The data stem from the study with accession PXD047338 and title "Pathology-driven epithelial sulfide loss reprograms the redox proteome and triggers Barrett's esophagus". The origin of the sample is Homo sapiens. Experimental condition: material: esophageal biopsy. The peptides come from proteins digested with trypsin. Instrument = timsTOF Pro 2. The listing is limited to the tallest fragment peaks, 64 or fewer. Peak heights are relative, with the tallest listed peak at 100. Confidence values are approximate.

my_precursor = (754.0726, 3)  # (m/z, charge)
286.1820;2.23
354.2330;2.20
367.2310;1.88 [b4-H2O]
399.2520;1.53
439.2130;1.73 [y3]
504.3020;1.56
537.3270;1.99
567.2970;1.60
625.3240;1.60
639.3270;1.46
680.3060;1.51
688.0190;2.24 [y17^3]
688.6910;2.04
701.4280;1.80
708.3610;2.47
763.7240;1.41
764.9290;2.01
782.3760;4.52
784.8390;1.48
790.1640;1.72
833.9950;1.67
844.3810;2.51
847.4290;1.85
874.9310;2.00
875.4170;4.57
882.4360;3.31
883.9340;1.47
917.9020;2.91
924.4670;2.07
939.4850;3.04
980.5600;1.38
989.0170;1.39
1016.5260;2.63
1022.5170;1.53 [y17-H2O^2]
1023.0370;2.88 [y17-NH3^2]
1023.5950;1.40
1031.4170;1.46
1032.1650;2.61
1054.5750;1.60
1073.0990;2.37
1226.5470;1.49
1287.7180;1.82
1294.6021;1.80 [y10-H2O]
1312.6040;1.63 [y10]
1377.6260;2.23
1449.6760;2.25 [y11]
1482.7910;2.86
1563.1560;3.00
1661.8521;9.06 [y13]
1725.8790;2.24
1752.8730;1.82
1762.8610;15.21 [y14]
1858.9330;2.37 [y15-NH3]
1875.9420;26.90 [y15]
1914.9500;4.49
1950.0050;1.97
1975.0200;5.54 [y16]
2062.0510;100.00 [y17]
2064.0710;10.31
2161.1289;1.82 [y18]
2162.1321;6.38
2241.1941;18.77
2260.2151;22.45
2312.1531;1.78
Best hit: VVSVLTVLHQDW[+31.9898]LNGKEYK
Confidence in the match: 0.75
Measured neutral mass: 2259.196 Da